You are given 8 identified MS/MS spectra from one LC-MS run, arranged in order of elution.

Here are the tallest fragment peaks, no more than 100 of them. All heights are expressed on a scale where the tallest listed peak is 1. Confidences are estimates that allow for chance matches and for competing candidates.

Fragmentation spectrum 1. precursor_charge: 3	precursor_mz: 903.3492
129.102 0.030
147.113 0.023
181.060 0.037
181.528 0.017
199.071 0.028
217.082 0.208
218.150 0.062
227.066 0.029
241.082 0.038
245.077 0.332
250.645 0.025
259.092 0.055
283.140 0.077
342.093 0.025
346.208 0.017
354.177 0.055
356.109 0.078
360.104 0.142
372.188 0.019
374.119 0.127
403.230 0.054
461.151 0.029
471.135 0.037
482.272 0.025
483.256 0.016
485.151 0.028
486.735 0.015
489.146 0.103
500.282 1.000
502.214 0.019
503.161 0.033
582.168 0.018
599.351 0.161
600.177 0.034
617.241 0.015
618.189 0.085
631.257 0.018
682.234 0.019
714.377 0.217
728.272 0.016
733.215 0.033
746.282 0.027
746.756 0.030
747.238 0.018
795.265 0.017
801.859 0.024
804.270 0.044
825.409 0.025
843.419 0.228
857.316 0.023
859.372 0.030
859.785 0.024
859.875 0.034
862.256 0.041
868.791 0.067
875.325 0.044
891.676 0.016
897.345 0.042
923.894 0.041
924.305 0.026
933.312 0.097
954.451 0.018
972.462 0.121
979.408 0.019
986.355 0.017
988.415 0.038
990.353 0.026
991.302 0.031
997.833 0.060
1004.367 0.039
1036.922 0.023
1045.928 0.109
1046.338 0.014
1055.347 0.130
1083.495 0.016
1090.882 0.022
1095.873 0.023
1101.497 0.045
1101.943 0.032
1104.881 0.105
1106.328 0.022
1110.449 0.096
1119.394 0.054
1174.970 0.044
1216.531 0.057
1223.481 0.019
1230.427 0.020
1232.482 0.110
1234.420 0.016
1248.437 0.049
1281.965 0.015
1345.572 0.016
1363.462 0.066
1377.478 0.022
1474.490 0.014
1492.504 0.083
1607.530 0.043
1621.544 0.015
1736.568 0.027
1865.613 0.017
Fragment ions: 500.282 [y5], 245.077 [b2], 843.419 [y8], 714.377 [y7], 217.082 [a2], 599.351 [y6], 360.104 [b3], 1055.347 [b17++], 374.119 [int(EDE)], 972.462 [y9], 1232.482 [y21++], 1045.928 [y18++], 1104.881 [b18++], 489.146 [b4], 933.312 [b15++], 1110.449 [y19++], 618.189 [b5], 1492.504 [b12], 356.109 [int(EDE-H2O)], 283.140 [int(PGQ)], 868.791 [b14++], 1363.462 [b11], 218.150 [y2], 997.833 [b16++], 1216.531 [y11], 354.177 [int(PGQA)], 259.092 [int(EE)], 403.230 [y4], 1101.497 [y10], 804.270 [b13++], 1174.970 [y20++], 1607.530 [b13], 897.345 [precursor-H2O+++], 862.256 [b7], 923.894 [y16++], 988.415 [y17++], 241.082 [int(EE-H2O)], 471.135 [b4-H2O], 600.177 [b5-H2O], 859.875 [y15++ iso1], 733.215 [b6], 503.161 [int(EDEE)], 1101.943 [y19-NH3++], 991.302 [b8], 746.756 [b12++], 129.102 [y1-H2O], 859.372 [y15++], 461.151 [a4], 227.066 [b2-H2O], 1736.568 [b14], 924.305 [b15-H2O++], 342.093 [b3-H2O], 250.645 [y5++], 825.409 [y8-H2O], 859.785 [b14-H2O++], 801.859 [y14++], 1095.873 [b18-H2O++], 1036.922 [y18-H2O++], 147.113 [y1], 1106.328 [b9], 682.234 [b11++], 1223.481 [y21-H2O++], 502.214 [int(EEDK)], 979.408 [y17-H2O++], 954.451 [y9-H2O], 346.208 [y3], 795.265 [b13-H2O++], 1865.613 [b15], 1345.572 [y12], 483.256 [y5-NH3], 1083.495 [y10-H2O], 1234.420 [b10], 486.735 [y9++], 1046.338 [b17-H2O++], 1474.490 [b12-H2O]
Candidate: DEDEEDEEDKEEDEEEDVPGQAK (confidence 0.99)

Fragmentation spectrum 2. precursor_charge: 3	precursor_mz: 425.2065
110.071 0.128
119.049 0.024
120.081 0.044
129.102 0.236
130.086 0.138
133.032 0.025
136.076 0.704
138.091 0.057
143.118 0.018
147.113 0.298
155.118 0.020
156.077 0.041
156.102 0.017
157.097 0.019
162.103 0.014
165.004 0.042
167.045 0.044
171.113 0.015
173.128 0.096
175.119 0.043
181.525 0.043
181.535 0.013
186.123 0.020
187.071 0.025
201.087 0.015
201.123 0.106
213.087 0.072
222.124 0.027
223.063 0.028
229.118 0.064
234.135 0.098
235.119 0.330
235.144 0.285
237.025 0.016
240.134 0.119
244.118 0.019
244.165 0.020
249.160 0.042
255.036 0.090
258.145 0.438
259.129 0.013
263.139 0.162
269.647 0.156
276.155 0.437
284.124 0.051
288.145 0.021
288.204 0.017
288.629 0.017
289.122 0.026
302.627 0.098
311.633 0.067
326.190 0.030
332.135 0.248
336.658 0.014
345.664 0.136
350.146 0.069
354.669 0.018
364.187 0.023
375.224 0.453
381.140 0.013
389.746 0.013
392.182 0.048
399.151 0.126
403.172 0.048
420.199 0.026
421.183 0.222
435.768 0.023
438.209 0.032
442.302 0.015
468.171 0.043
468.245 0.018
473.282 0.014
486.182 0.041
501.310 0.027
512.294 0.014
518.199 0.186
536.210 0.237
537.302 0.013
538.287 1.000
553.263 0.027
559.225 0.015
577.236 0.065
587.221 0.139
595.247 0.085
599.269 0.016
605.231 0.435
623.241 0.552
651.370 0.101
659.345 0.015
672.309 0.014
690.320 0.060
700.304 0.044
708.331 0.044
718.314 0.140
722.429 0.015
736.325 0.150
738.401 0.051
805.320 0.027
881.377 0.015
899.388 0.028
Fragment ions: 538.287 [y4], 136.076 [Y immonium], 623.241 [b6], 375.224 [y3], 258.145 [y2-H2O], 276.155 [y2], 605.231 [b6-H2O], 235.119 [b2], 147.113 [y1], 235.144 [int(YV-CO)], 332.135 [b3-H2O], 536.210 [b5], 129.102 [y1-H2O], 421.183 [b4], 518.199 [b5-H2O], 263.139 [int(YV)], 269.647 [y4++], 736.325 [b7], 718.314 [b7-H2O], 130.086 [y1-NH3], 110.071 [H immonium], 399.151 [int(PDAD)], 201.123 [int(SL)], 651.370 [y5], 173.128 [int(SL-CO)], 595.247 [a6], 213.087 [int(PD)], 350.146 [b3], 229.118 [int(VE)], 284.124 [int(PDA)], 738.401 [y6], 403.172 [b4-H2O], 392.182 [int(YVE)], 708.331 [a7], 486.182 [int(PDADS)], 326.190 [y5++], 899.388 [b8], 187.071 [int(DA)], 364.187 [int(SLY)], 599.269 [int(PDADSL)], 881.377 [b8-H2O], 259.129 [y2-NH3]
Candidate: HPDADSLYVEK (confidence 0.99)

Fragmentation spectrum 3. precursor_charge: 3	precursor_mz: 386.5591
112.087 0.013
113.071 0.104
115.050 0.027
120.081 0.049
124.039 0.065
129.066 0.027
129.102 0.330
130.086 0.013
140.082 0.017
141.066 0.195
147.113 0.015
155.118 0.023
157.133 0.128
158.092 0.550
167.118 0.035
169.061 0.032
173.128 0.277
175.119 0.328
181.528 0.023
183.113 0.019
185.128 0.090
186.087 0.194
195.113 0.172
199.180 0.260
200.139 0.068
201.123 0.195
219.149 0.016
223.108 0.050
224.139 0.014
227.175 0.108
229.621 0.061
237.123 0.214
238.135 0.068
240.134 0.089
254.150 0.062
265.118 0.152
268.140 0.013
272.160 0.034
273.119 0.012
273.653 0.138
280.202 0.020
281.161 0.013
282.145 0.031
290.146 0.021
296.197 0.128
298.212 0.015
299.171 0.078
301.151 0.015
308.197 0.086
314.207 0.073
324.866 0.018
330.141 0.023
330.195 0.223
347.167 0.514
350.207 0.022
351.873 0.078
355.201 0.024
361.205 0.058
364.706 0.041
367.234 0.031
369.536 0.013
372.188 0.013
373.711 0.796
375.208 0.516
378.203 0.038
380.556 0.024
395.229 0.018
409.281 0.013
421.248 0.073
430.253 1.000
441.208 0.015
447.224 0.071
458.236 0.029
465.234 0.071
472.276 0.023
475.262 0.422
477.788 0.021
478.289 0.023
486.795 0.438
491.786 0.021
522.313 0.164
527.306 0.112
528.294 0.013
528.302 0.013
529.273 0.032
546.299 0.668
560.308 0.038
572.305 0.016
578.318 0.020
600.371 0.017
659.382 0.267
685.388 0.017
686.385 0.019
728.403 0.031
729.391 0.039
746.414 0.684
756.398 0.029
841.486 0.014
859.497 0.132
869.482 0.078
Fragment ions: 430.253 [y8++], 373.711 [y7++], 746.414 [y7], 546.299 [y5], 158.092 [a2], 347.167 [y3], 486.795 [y9++], 475.262 [y4], 175.119 [y1], 173.128 [int(LS-CO)], 659.382 [y6], 199.180 [int(LL-CO)], 330.195 [y6++], 201.123 [int(LS)], 186.087 [b2], 522.313 [y10++], 273.653 [y5++], 859.497 [y8], 296.197 [int(LLS-H2O)], 157.133 [int(AL-CO)], 227.175 [int(LL)], 185.128 [int(AL)], 299.171 [b3], 314.207 [int(LLS)], 421.248 [y8-H2O++], 200.139 [int(AK)], 238.135 [y4++], 254.150 [int(SLA-H2O)], 229.621 [y4-NH3++], 364.706 [y7-H2O++], 729.391 [y7-NH3], 272.160 [int(SLA)], 529.273 [y5-NH3], 169.061 [b2-NH3], 728.403 [y7-H2O], 282.145 [b3-NH3], 458.236 [y4-NH3], 380.556 [precursor-H2O+++], 478.289 [y9-H2O++ iso1], 330.141 [y3-NH3], 290.146 [y2], 477.788 [y9-H2O++], 183.113 [int(LS-H2O)], 324.866 [y9+++], 395.229 [b4-NH3], 298.212 [int(ALL)], 301.151 [int(KGD)], 841.486 [y8-H2O], 281.161 [b3-H2O], 372.188 [int(AKGD)], 112.087 [R-NH3 immonium], 273.119 [y2-NH3]
Candidate: NALLSLAKGDR (confidence 0.99)

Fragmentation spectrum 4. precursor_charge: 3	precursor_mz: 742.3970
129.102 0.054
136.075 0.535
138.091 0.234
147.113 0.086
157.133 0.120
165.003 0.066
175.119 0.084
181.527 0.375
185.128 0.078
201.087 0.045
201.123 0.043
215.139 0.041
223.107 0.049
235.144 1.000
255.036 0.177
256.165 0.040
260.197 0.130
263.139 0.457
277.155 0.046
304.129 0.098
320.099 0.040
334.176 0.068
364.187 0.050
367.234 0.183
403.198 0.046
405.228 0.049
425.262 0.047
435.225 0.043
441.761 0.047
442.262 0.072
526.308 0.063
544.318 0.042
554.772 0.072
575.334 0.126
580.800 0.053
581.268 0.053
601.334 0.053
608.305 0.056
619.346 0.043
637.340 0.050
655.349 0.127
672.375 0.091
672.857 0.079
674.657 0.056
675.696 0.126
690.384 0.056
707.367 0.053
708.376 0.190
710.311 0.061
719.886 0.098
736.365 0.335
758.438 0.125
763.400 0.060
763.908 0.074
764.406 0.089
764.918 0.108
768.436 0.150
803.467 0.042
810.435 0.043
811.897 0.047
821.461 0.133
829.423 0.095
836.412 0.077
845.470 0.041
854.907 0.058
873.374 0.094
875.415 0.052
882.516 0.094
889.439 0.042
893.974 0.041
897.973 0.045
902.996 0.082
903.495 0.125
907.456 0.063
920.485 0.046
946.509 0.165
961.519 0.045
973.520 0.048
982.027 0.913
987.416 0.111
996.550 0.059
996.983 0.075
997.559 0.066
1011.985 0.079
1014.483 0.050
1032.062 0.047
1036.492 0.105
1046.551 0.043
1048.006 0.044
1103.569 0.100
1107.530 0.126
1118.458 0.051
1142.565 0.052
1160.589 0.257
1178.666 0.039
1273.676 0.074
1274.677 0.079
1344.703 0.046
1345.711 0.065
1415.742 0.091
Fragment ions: 235.144 [a2], 982.027 [y20++], 136.075 [Y immonium], 263.139 [b2], 1160.589 [y12], 708.376 [y15++], 946.509 [y19++], 821.461 [y17++], 260.197 [y2], 758.438 [y7], 903.495 [y18++ iso1], 157.133 [int(LA-CO)], 764.918 [y16++], 1103.569 [y11], 1415.742 [y15], 147.113 [y1], 902.996 [y18++], 1274.677 [y13 iso1], 672.857 [y14++], 185.128 [int(LA)], 1273.676 [y13], 334.176 [b3], 1345.711 [y14 iso1], 129.102 [y1-H2O], 580.800 [y12++], 637.340 [y13++], 364.187 [int(SYL)], 973.520 [y20-NH3++], 1344.703 [y14], 403.198 [b4-H2O], 277.155 [int(YL)], 435.225 [int(ASYL)], 810.435 [b7], 1046.551 [y10], 845.470 [y8], 256.165 [int(LAA)]
Candidate: YVASYLLAALGGNSSPSAKDIK (confidence 0.99)

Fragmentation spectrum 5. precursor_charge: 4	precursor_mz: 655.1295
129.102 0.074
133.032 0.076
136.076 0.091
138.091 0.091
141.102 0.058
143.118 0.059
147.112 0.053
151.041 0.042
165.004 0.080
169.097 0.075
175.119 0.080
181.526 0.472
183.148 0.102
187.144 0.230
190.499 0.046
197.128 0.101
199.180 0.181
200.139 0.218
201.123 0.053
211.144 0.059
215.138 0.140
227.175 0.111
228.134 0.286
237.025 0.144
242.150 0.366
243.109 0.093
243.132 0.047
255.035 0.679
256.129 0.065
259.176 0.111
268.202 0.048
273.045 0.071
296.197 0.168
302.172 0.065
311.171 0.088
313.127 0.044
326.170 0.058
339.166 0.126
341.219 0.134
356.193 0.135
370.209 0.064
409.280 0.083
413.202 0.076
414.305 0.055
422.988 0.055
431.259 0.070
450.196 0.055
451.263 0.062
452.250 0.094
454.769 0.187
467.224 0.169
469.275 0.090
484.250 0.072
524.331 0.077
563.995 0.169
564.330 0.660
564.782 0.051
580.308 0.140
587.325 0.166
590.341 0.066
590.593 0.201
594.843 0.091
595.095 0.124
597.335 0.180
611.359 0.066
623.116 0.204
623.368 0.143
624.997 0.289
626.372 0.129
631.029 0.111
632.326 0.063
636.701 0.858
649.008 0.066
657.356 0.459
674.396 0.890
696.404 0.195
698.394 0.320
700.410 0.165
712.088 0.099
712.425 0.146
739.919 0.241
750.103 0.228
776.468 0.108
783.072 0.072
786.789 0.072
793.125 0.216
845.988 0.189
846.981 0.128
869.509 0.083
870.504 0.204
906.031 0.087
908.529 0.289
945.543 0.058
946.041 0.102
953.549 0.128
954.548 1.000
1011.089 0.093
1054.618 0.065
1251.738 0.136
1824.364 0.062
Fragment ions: 954.548 [y20++], 674.396 [y21+++], 636.701 [y20+++], 657.356 [y6], 242.150 [b3], 228.134 [int(AVG)], 750.103 [y23+++], 870.504 [y18++], 623.116 [y25++++], 597.335 [b6], 467.224 [b5-NH3], 712.425 [y22+++ iso1], 623.368 [y25++++ iso1], 580.308 [b6-NH3], 356.193 [int(LQN)], 341.219 [int(NII)], 595.095 [y24++++ iso1], 776.468 [y16++], 946.041 [y20-NH3++], 712.088 [y22+++], 1011.089 [y21++], 594.843 [y24++++], 469.275 [int(LQNI)], 869.509 [y8], 129.102 [y1-H2O], 484.250 [b5], 431.259 [y4], 1054.618 [y10], 256.129 [int(PAS)], 370.209 [b4], 945.543 [y20-H2O++], 147.112 [y1]
Candidate: GALQNIIPASTGAAKAVGKVIPELNGK (confidence 0.99)

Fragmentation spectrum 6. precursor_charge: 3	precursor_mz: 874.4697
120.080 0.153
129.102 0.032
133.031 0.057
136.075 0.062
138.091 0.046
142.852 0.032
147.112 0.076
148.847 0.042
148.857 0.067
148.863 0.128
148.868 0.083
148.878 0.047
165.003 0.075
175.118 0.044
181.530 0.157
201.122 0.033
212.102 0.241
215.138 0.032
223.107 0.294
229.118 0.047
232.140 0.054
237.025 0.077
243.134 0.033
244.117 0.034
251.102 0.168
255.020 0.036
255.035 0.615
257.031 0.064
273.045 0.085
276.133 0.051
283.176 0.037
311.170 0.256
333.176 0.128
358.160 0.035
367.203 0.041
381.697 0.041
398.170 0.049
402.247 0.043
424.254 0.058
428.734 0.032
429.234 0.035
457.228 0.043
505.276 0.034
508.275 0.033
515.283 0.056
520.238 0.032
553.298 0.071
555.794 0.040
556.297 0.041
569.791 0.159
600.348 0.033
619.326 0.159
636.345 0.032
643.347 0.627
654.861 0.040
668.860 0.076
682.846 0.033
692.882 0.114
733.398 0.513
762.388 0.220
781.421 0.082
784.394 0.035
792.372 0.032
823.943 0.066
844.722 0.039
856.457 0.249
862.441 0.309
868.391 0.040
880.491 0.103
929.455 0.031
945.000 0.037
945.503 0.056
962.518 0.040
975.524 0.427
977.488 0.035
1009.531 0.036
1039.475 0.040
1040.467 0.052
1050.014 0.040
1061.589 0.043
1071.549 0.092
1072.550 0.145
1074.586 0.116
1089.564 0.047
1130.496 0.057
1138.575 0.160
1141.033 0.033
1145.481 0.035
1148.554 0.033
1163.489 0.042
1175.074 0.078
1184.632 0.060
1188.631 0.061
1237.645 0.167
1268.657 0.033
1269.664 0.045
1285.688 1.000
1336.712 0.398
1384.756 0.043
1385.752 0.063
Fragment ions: 1285.688 [y12], 643.347 [y12++], 733.398 [y7], 975.524 [y9], 1336.712 [b11], 862.441 [y8], 311.170 [int(VPN)], 212.102 [int(PN)], 1237.645 [b10], 1138.575 [b9], 569.791 [b9++], 619.326 [b10++], 120.080 [F immonium], 1074.586 [y10], 692.882 [y13++], 880.491 [b7], 781.421 [b6], 668.860 [b11++], 553.298 [int(PNVIE)], 823.943 [b14++], 1385.752 [y13 iso1], 136.075 [Y immonium], 1188.631 [y11], 424.254 [int(PNVI)], 945.503 [b16++ iso1], 232.140 [y2], 276.133 [b2], 229.118 [int(VE)], 1269.664 [y12-NH3 iso1], 175.118 [y1], 1384.756 [y13], 457.228 [int(VEEV)], 402.247 [y4], 367.203 [y7++], 945.000 [b16++], 1009.531 [b8], 358.160 [int(VEE)], 505.276 [b4], 600.348 [b5-H2O], 201.122 [int(VE-CO)], 243.134 [int(IE)], 1268.657 [y12-NH3], 215.138 [int(TL)], 636.345 [y6]
Candidate: FQKTLYVEEVVPNVIEPSFGLGR (confidence 0.99)

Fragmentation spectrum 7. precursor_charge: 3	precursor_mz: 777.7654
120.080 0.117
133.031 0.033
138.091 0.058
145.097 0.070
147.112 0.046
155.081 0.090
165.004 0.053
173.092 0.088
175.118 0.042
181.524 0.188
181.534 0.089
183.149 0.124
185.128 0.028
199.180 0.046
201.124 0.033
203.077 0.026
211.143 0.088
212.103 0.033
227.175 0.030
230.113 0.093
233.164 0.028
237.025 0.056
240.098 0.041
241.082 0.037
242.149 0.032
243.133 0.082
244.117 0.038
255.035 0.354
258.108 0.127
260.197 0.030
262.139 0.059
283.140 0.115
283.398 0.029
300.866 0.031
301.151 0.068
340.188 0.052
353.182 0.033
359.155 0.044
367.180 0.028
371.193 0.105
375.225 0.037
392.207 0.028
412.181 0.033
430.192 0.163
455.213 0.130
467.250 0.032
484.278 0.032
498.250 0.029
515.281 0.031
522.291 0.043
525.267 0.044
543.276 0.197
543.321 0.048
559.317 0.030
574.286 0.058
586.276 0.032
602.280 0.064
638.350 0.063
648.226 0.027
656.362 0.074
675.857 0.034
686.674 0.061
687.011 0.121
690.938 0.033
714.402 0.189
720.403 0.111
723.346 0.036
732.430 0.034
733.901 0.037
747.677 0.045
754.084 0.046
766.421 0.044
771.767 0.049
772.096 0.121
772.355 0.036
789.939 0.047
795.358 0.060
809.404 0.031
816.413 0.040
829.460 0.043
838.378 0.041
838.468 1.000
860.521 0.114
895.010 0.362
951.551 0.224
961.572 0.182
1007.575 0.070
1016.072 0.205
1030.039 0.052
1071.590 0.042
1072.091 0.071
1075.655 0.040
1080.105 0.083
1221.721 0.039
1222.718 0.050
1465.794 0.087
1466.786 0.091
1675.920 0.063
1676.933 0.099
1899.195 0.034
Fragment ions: 838.468 [y14++], 895.010 [y15++], 951.551 [y16++], 1016.072 [y17++], 543.276 [b5], 961.572 [y8], 430.192 [b4], 455.213 [int(PIED)], 258.108 [int(QE)], 183.149 [int(IP-CO)], 772.096 [precursor-NH3+++], 120.080 [F immonium], 283.140 [b3-H2O], 860.521 [y7], 720.403 [y18+++], 371.193 [int(QEL)], 1676.933 [y14 iso1], 230.113 [int(TQ)], 1466.786 [y12 iso1], 155.081 [b2-H2O], 173.092 [b2], 211.143 [int(IP)], 1465.794 [y12], 1080.105 [y18++], 243.133 [int(EL)], 656.362 [b6], 1072.091 [y18-NH3++ iso1], 145.097 [a2], 301.151 [b3], 602.280 [int(PIEDF)], 638.350 [b6-H2O], 1675.920 [y14], 262.139 [y2], 340.188 [int(PIE)], 1222.718 [y10 iso1], 771.767 [precursor-H2O+++], 789.939 [y13++], 754.084 [y19+++], 147.112 [y1], 199.180 [int(LI-CO)], 359.155 [int(TQE)], 525.267 [b5-H2O], 522.291 [y4], 829.460 [y14-H2O++], 1071.590 [y18-NH3++], 240.098 [int(QE-H2O)], 1221.721 [y10], 375.225 [y3], 212.103 [int(TQ-H2O)], 412.181 [b4-H2O], 353.182 [int(QEL-H2O)], 484.278 [int(QELI)], 515.281 [a5], 227.175 [int(LI)]
Candidate: ATQELIPIEDFITPLKFLDK (confidence 0.99)

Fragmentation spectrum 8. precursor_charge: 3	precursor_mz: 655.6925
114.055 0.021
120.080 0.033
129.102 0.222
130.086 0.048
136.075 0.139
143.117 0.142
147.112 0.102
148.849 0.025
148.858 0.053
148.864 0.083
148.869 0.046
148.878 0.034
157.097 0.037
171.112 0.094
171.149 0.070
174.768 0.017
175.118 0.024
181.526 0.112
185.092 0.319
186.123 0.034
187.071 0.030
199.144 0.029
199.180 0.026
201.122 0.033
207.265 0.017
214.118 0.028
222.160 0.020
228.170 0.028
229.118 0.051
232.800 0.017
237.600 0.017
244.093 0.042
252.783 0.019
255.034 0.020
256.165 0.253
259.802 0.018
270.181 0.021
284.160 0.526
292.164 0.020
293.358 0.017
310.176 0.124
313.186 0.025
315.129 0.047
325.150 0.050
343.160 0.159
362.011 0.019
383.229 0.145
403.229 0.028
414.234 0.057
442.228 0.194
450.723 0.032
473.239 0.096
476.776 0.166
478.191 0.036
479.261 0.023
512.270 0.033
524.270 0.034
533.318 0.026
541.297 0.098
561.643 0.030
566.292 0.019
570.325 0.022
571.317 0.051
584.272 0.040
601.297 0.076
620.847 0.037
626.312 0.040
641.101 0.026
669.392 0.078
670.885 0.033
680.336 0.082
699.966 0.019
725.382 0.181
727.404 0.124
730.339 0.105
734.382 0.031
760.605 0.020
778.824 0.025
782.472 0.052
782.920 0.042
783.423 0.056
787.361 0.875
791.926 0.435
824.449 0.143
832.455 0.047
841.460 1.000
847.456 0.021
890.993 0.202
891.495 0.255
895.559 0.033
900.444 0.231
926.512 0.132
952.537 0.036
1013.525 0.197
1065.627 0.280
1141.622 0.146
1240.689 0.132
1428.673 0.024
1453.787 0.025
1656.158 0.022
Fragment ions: 841.460 [y14++], 787.361 [y6], 284.160 [b3], 791.926 [y13++], 185.092 [b2], 1065.627 [b10], 891.495 [y15++ iso1], 256.165 [a3], 900.444 [y7], 129.102 [y1-H2O], 890.993 [y15++], 1013.525 [y8], 442.228 [int(VVEN)], 725.382 [b7], 476.776 [b9++], 343.160 [int(VEN)], 1141.622 [y9], 383.229 [b4], 824.449 [b8], 143.117 [int(AV-CO)], 136.075 [Y immonium], 1240.689 [y10], 926.512 [y16++], 727.404 [y12++], 310.176 [y2], 730.339 [y5], 147.112 [y1], 473.239 [y3], 171.112 [int(AV)], 601.297 [y4], 171.149 [int(VV-CO)], 783.423 [y13-H2O++ iso1], 229.118 [int(VE)], 571.317 [y9++], 325.150 [int(VEN-H2O)], 130.086 [y1-NH3], 832.455 [y14-H2O++], 315.129 [int(GEQ)], 244.093 [int(EN)], 782.920 [y13-H2O++], 584.272 [y4-NH3], 626.312 [b6], 620.847 [y10++], 157.097 [a2], 952.537 [b9], 478.191 [int(GEQY)], 186.123 [int(NV-CO)], 512.270 [b5], 201.122 [int(VE-CO)], 450.723 [y7++], 187.071 [int(GE)], 199.144 [int(VV)], 228.170 [int(VK)], 214.118 [int(NV)], 533.318 [b10++], 313.186 [int(NVV)], 114.055 [b1], 270.181 [int(AVV)], 292.164 [y2-H2O]
Candidate: (+42.01)-AAVVENVVKLLGEQYYK (confidence 0.99)

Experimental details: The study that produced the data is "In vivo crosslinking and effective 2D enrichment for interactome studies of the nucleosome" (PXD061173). The sample was obtained from Homo sapiens. Experimental condition: strain: K562; material: whole cells; treatment: in vivo crosslinking with DSBSO; dose: 2 mM DSBSO; extract: DBCO bead affinity enrichment of crosslinked peptides, size exclusion fractionation; fraction: SEC fraction 10. Proteins were subjected to digestion with trypsin. Fragmentation: HCD; instrument: Orbitrap Eclipse.